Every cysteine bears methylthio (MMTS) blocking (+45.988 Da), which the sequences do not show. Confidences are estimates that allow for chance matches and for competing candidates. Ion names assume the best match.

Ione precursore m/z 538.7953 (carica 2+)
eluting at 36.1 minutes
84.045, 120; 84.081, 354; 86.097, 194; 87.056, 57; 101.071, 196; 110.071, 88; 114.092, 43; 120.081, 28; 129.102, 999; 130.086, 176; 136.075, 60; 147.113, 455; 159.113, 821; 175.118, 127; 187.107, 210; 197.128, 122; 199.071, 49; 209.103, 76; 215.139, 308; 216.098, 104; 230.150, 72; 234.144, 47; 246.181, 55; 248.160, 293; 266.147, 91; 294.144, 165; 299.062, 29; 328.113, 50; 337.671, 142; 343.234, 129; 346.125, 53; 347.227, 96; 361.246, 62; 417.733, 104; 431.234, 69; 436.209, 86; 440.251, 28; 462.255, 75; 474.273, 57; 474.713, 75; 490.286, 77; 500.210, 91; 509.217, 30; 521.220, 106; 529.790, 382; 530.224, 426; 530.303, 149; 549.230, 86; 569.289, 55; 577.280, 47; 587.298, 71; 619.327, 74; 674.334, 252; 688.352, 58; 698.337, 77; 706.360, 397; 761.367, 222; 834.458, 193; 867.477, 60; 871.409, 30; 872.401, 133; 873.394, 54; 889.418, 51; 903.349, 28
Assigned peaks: 129.10: y1-18; 147.11: y1; 706.36: y6; 529.79: parent-18^2; 84.08: Imm-K-17; 215.14: a2; 248.16: y2; 86.10: Imm-L/I; 834.46: y7; 130.09: y1-17; 343.23: a3; 84.05: Imm-E-18; 417.73: y7^2; 698.34: b6-18; 490.29: y4; 619.33: y5; 230.15: y2-18; 587.30: b5; 361.25: y3; 688.35: y6-18; 474.27: y8^2; 569.29: b5-18; 346.13: internal SEE; 328.11: internal SEE-18; 440.25: b4-18
Best hit: ELKSEEITK
Confidence in the match: near certain
Mass error: -0.1 ppm; Backbone bonds with an ion: 8 of 8; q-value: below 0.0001; Protein's organism: Saccharomyces cerevisiae; Precursor neutral mass: 1075.576 Da; Residues the ladder does not order: none

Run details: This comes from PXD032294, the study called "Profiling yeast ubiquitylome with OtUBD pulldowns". The sample material stems from Saccharomyces cerevisiae. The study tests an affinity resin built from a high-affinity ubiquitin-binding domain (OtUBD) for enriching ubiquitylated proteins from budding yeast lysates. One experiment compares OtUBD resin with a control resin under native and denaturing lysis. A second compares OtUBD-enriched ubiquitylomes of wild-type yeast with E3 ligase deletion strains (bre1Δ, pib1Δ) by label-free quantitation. Digest: trypsin. Run on Q Exactive.